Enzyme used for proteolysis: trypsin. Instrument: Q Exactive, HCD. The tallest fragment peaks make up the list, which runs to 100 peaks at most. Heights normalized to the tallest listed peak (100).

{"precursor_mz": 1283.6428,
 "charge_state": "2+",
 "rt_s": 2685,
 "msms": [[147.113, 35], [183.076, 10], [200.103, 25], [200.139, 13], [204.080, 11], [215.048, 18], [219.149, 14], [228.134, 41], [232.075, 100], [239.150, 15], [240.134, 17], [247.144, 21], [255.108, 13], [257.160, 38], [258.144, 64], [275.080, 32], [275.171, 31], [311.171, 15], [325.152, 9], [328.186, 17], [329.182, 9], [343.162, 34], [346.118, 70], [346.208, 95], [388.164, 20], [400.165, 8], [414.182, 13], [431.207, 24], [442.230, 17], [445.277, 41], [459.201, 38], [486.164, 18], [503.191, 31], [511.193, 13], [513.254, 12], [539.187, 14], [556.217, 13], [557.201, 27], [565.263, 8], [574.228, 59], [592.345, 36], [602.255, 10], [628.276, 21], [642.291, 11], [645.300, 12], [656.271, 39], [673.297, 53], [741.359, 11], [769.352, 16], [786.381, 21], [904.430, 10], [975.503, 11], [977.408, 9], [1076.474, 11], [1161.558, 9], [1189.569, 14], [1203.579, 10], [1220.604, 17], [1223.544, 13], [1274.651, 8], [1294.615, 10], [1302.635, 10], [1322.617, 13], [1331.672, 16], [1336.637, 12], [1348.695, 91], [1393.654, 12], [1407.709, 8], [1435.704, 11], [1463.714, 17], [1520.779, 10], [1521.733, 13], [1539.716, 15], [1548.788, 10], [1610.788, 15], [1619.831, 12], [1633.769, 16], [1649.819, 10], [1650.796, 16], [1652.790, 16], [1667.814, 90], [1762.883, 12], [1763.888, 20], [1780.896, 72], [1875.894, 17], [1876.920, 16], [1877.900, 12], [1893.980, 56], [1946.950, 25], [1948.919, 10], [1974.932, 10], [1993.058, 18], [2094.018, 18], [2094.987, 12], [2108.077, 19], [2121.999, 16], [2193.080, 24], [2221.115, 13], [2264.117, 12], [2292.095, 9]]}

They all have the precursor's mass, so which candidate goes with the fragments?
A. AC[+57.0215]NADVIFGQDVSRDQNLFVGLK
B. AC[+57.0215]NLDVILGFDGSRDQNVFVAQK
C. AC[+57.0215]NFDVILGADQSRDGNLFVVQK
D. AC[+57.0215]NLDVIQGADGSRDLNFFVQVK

B

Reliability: 99%
Annotated peaks:
mz,ion
147.113,y1
275.171,y2
346.208,y3
445.277,y4
592.345,y5
1348.695,y12
1463.714,y13
1610.788,y14
1667.814,y15
1780.896,y16
1893.980,y17
1993.058,y18
2108.077,y19
232.075,b2
346.118,b3
459.201,b4
574.228,b5
673.297,b6
786.381,b7
1633.769,b15
1974.932,b18
2121.999,b19
2292.095,b21
257.160,y2-H2O
258.144,y2-NH3
329.182,y3-NH3
1331.672,y12-NH3
1650.796,y15-NH3
1762.883,y16-H2O
556.217,b5-H2O
557.201,b5-NH3
656.271,b6-NH3
769.352,b7-NH3
204.080,a2
431.207,a4
645.300,a6
2094.018,a19
2264.117,a21
200.103,int(AQ)
200.139,int(NL-CO)
219.149,int(VF-CO)
228.134,int(NL)
247.144,int(VF)
275.080,int(C[+57.0215]N)
328.186,int(LDV)
343.162,int(NLD)
388.164,int(C[+57.0215]NL)
442.230,int(NLDV)
503.191,int(C[+57.0215]NLD)
1763.888,y16-H2O M+1